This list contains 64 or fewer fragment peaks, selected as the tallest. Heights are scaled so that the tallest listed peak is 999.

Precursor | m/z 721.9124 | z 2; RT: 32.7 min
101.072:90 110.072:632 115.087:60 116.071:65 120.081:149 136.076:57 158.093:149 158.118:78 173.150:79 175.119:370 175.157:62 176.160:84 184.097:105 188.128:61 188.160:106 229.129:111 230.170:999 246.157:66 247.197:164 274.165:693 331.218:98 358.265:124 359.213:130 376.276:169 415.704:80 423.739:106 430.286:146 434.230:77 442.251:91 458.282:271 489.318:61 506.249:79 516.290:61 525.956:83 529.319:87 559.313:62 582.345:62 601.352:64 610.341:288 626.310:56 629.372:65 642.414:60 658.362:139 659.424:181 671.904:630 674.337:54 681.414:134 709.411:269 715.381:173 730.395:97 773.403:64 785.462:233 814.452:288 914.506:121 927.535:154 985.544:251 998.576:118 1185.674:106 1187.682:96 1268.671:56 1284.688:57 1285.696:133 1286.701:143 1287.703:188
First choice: (tmt)-K(succ)AEGVLAAQAR, probability 90%
Elemental formula: C59[13C]4H108N17[15N]O20
Calculated monoisotopic mass: 1441.8092 Da
Matched intensity: 38%
Protein match: Laminin subunit beta-2 (Lamb2, Q61292)
Residues: 1721-1731
Ion assignments: 101.072 is immonium Q, 158.093 is y1-NH3, 175.119 is y1, 229.129 is y2-NH3, 230.170 is tag ion, 246.157 is y2, 430.286 is a1, 458.282 is b1, 516.290 is y5, 529.319 is b2, 629.372 is y6, 658.362 is b3, 715.381 is b4, 785.462 is y8, 814.452 is b5, 914.506 is y9, 927.535 is b6, 985.544 is y10, 998.576 is b7

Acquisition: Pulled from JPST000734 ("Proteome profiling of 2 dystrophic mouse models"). The specimen is from Mus musculus. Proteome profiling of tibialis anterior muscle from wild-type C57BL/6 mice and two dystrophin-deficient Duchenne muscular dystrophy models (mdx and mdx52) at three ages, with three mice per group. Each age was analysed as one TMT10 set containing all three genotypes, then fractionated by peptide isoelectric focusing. Experimental condition: strain: C57BL/6 background; material: tibialis anterior muscle; health: mixed: healthy and Duchenne muscular dystrophy models; multiplexed genotypes: wild type, mdx, mdx52 (3 mice each); fraction: IEF fraction 49. Digested with trypsin. These are HCD spectra acquired on Q Exactive.